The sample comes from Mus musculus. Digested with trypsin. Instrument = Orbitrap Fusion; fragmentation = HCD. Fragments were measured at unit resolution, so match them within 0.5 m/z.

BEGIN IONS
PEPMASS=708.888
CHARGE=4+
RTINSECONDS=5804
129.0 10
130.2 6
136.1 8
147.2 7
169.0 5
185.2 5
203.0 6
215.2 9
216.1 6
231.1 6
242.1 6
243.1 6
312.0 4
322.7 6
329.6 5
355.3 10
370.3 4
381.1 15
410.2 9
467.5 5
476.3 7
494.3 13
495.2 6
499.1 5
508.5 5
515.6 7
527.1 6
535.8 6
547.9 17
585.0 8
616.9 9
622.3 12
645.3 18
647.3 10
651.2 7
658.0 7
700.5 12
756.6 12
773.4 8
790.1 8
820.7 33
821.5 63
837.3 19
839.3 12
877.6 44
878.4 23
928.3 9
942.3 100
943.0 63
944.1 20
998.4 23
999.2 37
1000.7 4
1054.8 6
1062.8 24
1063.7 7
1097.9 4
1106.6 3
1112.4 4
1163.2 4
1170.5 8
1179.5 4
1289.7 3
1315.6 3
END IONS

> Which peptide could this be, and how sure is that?
TEITELRRTLQGLEIELQSQLSM[Oxidation]K
Probability correct: 90%

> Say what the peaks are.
{"129.0": "y1-H2O", "147.2": "y1", "203.0": "a2", "231.1": "b2", "355.3": "y6++", "381.1": "y3", "494.3": "y4", "547.9": "b14+++", "622.3": "y5", "756.6": "b13++", "820.7": "b14++", "837.3": "y7", "877.6": "b15++", "942.3": "b16++", "998.4": "b17++", "1062.8": "b18++", "1170.5": "b20++"}

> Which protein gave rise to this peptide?
Keratin, type I cytoskeletal 13 (Krt13, P08730), residues 311 to 334.

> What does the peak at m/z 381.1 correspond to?
m/z 381.1 = y3; the last 3 residues (SMK), charge 1+.

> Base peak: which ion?
m/z 942.3 is b16++: the first 16 residues (TEITELRRTLQGLEIE), charge 2+.

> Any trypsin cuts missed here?
After R7 and R8; 2 in total.